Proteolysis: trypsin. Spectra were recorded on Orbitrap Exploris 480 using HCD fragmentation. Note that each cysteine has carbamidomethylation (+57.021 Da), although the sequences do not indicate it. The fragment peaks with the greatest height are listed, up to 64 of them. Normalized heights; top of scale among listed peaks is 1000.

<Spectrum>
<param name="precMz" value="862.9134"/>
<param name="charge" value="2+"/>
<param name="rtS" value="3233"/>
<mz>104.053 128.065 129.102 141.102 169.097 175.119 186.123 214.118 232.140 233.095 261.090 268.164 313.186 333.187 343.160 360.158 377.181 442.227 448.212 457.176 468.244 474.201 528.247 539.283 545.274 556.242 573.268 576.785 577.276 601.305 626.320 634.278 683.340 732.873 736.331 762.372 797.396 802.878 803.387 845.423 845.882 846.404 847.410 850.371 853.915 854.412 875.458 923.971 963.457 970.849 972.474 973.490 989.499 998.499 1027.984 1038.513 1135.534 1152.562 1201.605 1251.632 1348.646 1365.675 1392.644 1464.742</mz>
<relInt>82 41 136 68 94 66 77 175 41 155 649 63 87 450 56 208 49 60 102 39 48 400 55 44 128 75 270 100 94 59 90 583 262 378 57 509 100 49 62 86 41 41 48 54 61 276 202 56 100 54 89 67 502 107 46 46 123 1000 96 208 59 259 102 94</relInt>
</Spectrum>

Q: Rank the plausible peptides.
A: MEVNVYNIKGEDTGR
ID confidence: 0.99

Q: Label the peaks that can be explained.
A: immonium M 104.05, y1 175.12, KG internal 186.12, VN internal 214.12, y2 232.14, a2 233.10, b2 261.09, VNV internal 313.19, y3 333.19, EVN internal 343.16, b3 360.16, NVY internal 377.18, EVNV internal 442.23, y4 448.21, b4-NH3 457.18, b4 474.20, a5 545.27, b5-NH3 556.24, b5 573.27, y10(2+) 576.79, y11(2+) 626.32, y6 634.28, y12(2+) 683.34, y13(2+) 732.87, b6 736.33, y7 762.37, y14(2+) 797.40, b7 850.37, precursor-H2O(2+) 853.92, y8 875.46, b8 963.46, y9-NH3 972.47, y9 989.50, y10-NH3 1135.53, y10 1152.56, y11 1251.63, y12-NH3 1348.65, y12 1365.68, b12 1392.64, y13 1464.74

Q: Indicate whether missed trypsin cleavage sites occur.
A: Yes, 1; the enzyme did not cut after K9.

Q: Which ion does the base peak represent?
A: That peak, m/z 1152.562, is y10: the last 10 residues (YNIKGEDTGR), charge 1+.

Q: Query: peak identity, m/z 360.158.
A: m/z 360.158 = b3; the first 3 residues (MEV), charge 1+.

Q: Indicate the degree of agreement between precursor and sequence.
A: The expected m/z is 862.9172, making the error -4.5 ppm.